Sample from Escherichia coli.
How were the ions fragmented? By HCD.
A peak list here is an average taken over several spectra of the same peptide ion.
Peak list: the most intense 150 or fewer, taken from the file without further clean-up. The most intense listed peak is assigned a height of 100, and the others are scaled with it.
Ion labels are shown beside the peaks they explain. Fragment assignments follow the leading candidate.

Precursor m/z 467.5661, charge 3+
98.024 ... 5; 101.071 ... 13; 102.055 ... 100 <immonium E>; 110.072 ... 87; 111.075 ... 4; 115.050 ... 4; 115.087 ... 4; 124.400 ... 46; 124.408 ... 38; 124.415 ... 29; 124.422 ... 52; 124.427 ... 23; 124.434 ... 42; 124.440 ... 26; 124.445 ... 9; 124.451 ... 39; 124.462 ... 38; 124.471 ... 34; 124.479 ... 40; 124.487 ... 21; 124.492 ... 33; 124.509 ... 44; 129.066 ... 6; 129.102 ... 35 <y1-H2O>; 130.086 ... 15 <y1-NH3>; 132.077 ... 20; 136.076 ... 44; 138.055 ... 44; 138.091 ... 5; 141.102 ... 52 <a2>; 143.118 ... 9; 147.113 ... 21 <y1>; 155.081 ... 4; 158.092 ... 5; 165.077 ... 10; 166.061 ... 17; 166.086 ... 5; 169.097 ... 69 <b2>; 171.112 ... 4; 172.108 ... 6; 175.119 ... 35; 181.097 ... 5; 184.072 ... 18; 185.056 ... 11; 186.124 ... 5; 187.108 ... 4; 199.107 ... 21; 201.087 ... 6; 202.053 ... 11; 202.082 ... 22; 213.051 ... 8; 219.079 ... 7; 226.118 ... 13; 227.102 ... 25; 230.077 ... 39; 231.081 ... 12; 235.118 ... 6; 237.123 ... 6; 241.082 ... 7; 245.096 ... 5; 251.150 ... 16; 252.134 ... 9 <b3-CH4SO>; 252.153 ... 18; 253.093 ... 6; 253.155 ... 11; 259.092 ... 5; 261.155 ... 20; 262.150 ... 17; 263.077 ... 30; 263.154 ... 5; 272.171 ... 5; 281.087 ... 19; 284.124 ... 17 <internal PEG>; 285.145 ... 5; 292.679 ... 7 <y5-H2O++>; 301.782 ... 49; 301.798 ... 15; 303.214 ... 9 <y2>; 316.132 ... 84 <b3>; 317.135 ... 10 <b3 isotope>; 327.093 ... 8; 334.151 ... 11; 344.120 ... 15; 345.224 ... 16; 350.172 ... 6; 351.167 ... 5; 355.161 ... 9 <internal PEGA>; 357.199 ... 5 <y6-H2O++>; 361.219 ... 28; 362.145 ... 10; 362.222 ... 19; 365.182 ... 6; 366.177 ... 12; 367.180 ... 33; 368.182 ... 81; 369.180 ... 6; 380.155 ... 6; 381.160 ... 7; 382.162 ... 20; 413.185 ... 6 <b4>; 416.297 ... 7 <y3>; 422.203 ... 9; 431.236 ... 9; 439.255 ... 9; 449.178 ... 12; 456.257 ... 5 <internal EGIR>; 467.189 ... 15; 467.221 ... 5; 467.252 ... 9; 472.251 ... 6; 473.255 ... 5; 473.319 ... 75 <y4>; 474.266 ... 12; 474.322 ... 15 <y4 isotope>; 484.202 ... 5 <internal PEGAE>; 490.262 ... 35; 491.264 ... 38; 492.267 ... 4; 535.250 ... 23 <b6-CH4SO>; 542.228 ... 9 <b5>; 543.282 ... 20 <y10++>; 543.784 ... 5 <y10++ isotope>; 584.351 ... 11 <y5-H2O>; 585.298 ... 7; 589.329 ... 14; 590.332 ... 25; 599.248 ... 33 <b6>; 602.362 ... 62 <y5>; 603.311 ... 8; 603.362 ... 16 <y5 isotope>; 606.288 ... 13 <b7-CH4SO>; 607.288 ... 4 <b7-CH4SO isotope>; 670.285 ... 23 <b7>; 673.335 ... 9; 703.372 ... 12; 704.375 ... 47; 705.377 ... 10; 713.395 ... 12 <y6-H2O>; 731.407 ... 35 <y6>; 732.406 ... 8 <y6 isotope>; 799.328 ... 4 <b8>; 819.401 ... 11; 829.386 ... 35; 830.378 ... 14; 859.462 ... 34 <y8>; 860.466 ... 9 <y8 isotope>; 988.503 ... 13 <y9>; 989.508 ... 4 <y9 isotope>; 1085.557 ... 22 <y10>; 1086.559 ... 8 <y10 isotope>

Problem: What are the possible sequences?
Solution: PAM[+15.9949]PEGAEEGIRK 99%

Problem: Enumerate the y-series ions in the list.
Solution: y1, y2, y3, y4, y5, y6, y8, y9 and y10.

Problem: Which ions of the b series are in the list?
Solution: b2, b3, b4, b5, b6, b7 and b8.